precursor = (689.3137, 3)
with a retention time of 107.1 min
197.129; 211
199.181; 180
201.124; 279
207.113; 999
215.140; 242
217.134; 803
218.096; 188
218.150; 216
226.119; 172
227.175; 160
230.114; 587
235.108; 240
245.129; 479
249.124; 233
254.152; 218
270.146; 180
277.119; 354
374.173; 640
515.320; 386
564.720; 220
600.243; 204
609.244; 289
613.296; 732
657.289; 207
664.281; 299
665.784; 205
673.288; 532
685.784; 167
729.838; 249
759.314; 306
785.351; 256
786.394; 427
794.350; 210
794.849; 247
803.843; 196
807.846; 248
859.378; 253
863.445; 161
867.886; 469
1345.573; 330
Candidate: YAPFEIPSEIYAQWDAK and a calcium ion in place of two protons (+37.947 Da), position not fixed by the fragments
Certainty: tentative, 40%
Neutral mass: 2064.919 Da
Peak labels: 201.12 y2-NH3, 207.11 a2, 218.15 y2, 235.11 b2, 374.17 PFE internal, 664.28 y11-H2O++, 673.29 y11++, 729.84 y12++, 785.35 y13-H2O++, 794.35 y13++, 794.85 y13++ M+1, 859.38 y14-NH3++, 867.89 y14++, 1345.57 y11

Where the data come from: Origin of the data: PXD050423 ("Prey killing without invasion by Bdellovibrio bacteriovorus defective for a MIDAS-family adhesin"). The proteins were cleaved with trypsin. Fragment spectra were generated by HCD and measured on Q Exactive.